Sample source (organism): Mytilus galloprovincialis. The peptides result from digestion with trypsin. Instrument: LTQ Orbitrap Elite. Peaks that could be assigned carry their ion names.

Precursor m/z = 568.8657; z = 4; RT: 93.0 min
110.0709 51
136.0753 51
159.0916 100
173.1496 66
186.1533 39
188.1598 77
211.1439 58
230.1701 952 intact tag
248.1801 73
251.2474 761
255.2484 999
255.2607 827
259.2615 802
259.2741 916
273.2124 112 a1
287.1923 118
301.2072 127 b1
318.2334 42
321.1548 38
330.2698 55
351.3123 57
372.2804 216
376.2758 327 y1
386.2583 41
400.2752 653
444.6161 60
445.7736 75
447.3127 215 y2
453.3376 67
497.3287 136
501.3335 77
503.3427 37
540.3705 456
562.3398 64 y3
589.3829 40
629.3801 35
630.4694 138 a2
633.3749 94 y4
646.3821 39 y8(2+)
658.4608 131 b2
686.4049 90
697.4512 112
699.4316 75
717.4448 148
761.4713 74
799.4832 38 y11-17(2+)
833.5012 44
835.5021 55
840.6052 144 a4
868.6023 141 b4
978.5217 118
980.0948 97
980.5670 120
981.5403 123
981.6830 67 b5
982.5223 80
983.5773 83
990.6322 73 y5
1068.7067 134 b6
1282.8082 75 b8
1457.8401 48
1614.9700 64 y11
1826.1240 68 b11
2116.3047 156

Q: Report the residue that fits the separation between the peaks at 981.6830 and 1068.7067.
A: A residue mass of 87.0320, that of serine (S), matches the observed gap of 87.0237.

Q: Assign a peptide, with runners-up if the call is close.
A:
1. (tmt)-AK(tmt)PILSVDK(tmt)ADAK(tmt) (confidence 0.99)

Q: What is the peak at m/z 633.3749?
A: The signal at m/z 633.3749 is annotated y4: the last 4 residues (ADAK), charge 1+.

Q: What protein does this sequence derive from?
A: NADH dehydrogenase [ubiquinone] 1 alpha subcomplex subunit 6 (MGAL_10B086371, A0A8B6HE36), residues 17 to 29.

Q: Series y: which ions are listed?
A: y1, y2, y3, y4, y5, y8 and y11.